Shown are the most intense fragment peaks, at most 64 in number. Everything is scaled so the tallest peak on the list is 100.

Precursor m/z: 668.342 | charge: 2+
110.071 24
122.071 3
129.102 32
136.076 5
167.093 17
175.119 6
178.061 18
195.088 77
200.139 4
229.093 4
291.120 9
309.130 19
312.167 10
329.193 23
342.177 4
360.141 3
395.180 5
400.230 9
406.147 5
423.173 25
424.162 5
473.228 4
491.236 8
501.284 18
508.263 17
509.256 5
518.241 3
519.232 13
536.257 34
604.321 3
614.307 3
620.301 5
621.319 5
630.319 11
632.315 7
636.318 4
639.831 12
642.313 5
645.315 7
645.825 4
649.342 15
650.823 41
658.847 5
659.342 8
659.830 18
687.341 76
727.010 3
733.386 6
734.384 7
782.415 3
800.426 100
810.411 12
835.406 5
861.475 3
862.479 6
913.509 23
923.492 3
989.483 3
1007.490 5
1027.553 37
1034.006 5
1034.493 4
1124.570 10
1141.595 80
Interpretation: GHNNILGETAPGR
Certainty: 0.99
Modified residues: none
Share of listed intensity explained: 75%
Cleavages seen: 11 of 12
Organism: Akkermansia muciniphila
Annotation:
ion	m/z
y1 +R	175.119
y3 +PG	329.193
y4 +A	400.230
y6 +ET	630.319
y7 +G	687.341
y8 +L	800.426
y9 +I	913.509
y10 +N	1027.553
y11 +N	1141.595
y12++ +H	639.831
b2 +GH	195.088
b3 +N	309.130
b4 +N	423.173
b5 +I	536.257
b6 +L	649.342
b8 +GE	835.406
b10 +TA	1007.490
y3-NH3	312.167
y8-H2O	782.415
y11-NH3	1124.570
b3-H2O	291.120
b4-NH3	406.147
b5-NH3	519.232
b6-NH3	632.315
b10-H2O	989.483
a2	167.093
a4	395.180
a5	508.263
parent-H2O++	659.342
parent-NH3++	659.830
int(NN)	229.093
int(NNI)	342.177
imm. H	110.071
Likely interfering peptide: EETLKLTSGEAR [z=2] - b3 360.141, b4 473.228, y6 620.301, y7 733.386, y8 861.475

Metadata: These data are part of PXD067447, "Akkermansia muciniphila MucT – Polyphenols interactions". The sample originates from Akkermansia muciniphila ATCC BAA-835. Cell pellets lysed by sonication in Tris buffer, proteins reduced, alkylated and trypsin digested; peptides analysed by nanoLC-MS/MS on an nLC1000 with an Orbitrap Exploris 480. Recorded for this sample: strain: MucT (ATCC BAA-835); material: cells; medium: basal medium; treatment: vehicle control; time: 21 h. Digested with trypsin. Which instrument and fragmentation? Orbitrap Exploris 480 and HCD.